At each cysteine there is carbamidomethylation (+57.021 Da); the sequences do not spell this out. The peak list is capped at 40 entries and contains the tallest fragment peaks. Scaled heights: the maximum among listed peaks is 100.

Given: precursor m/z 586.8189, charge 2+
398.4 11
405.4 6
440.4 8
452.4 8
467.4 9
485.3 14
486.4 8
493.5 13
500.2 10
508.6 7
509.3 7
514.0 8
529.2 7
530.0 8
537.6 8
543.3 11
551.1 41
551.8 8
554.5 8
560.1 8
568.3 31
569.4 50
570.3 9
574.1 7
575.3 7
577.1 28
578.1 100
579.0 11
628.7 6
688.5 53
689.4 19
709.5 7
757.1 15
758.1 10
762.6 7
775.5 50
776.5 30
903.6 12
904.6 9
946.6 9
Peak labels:
405.4,y3
688.5,y6
775.5,y7
903.6,y8
452.4,y8++
537.6,y10++
398.4,b4
485.3,b5
467.4,b5-H2O
554.5,a6
578.1,p-H2O++
689.4,y6 iso1
776.5,y7 iso1
904.6,y8 iso1
Proposed peptide: VGLQSPSVETR
Certainty: confident
Mods: none; Chemical formula: C49H85N15O18; Calculated monoisotopic mass: 1171.6197 Da; Precursor error: +3.0 ppm; Bond coverage: 5 of 10; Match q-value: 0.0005; Protein match: Cullin-9 (Cul9, Q80TT8); Residues: 2436-2446; Taxon: Mus musculus; Order not shown by the fragments: G2-L3, P6-V8, E9-R11

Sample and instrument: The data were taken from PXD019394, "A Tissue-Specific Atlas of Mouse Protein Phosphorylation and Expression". Sample source (organism): Mus musculus. Sample details: run type: fraction series; material: brain; extract: whole proteome, in-gel tryptic digest; fraction: 2. The peptides come from proteins digested with trypsin. Fragmentation by CID; spectra measured on LTQ Orbitrap. Fragment m/z values are accurate only to about 0.5.